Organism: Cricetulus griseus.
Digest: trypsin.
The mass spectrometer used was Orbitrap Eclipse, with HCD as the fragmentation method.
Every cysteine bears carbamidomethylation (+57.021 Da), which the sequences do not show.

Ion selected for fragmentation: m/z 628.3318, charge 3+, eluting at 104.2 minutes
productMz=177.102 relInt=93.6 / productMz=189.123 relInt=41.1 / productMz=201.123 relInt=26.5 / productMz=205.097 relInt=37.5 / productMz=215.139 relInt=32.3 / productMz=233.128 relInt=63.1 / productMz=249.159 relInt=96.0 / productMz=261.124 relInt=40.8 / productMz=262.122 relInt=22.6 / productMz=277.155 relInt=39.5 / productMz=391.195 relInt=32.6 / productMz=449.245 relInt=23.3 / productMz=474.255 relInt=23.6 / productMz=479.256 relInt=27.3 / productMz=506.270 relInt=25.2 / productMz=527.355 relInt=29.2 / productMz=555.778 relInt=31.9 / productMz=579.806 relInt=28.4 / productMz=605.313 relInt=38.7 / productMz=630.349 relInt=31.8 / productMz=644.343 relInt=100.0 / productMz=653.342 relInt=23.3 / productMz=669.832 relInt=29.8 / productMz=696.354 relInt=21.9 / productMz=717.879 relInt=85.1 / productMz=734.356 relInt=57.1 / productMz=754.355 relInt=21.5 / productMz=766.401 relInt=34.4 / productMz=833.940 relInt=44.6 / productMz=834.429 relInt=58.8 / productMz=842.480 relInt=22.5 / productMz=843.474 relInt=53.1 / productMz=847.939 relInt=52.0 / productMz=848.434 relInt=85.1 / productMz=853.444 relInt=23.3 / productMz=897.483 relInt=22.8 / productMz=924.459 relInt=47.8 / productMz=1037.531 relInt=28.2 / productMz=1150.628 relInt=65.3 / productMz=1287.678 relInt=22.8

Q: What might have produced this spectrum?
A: YLNPHEGLLLHFPYVA
ID confidence: 99%
Runners-up: n/a

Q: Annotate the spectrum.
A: 644.343 is b11++, 249.159 is a2, 717.879 is b12++, 848.434 is b14++ isotope, 1150.628 is b10, 233.128 is int. PY-CO, 847.939 is b14++, 924.459 is b8, 189.123 is y2, 261.124 is int. PY, 277.155 is b2, 766.401 is b13++, 391.195 is b3, 1037.531 is b9, 449.245 is y4, 897.483 is b15++, 1287.678 is b11, 754.355 is b6

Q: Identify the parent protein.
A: Amino acid transporter heavy chain SLC3A2 (A0A8C2QQ95), residues 557 to 572; the same sequence is also encoded elsewhere (other genes: 3).

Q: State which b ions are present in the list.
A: b2, b3, b6, b8, b9, b10, b11, b12, b13, b14 and b15.

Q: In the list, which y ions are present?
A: y2 and y4.